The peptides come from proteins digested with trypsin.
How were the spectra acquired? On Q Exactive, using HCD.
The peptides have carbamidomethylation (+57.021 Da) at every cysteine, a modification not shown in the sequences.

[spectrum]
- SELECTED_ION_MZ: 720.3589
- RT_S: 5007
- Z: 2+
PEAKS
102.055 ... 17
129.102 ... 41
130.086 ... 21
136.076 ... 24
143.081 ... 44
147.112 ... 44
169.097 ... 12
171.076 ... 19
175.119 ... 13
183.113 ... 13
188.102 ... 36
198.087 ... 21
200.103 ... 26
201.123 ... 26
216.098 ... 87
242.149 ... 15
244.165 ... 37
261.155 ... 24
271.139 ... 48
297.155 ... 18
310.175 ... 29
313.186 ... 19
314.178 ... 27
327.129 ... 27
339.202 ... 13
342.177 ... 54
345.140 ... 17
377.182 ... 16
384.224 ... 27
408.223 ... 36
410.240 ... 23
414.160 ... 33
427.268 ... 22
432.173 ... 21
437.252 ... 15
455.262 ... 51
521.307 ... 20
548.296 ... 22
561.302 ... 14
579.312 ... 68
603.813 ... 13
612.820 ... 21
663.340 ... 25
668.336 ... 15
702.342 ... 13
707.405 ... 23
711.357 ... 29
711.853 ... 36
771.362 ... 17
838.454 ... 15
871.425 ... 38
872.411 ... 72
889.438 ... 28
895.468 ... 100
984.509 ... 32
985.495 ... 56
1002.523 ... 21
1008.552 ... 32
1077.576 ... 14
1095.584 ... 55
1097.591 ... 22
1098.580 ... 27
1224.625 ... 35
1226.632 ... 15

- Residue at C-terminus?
  K = lysine.

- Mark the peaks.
  y8 at 895.468, b2 at 216.098, y5 at 579.312, y10 at 1095.584, y1 at 147.112, y1-H2O at 129.102, a2 at 188.102, precursor-NH3++ at 711.853, y11 at 1224.625, b4-H2O at 414.160, y9 at 1008.552, precursor-H2O++ at 711.357, y2 at 310.175, b3-H2O at 327.129, internal SL at 201.123, y12++ at 663.340, imm(Y) at 136.076, y6 at 707.405, y10++ at 548.296, y11++ at 612.820, y1-NH3 at 130.086, b4 at 432.173, b2-H2O at 198.087, b3 at 345.140, imm(E) at 102.055, y7 at 838.454, y5-H2O at 561.302, y10-H2O at 1077.576, y11-H2O++ at 603.813, internal SL-H2O at 183.113

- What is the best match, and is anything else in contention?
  {"NTESLGMKPTAYK": 0.90}

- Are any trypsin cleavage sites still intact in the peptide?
  It has none.

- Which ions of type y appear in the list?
  y1, y2, y5, y6, y7, y8, y9, y10, y11 and y12.

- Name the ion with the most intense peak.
  m/z 895.468 is labelled y8, which refers to the last 8 residues (GMKPTAYK), charge 1+.

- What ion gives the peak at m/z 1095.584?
  m/z 1095.584 = y10; the last 10 residues (SLGMKPTAYK), charge 1+.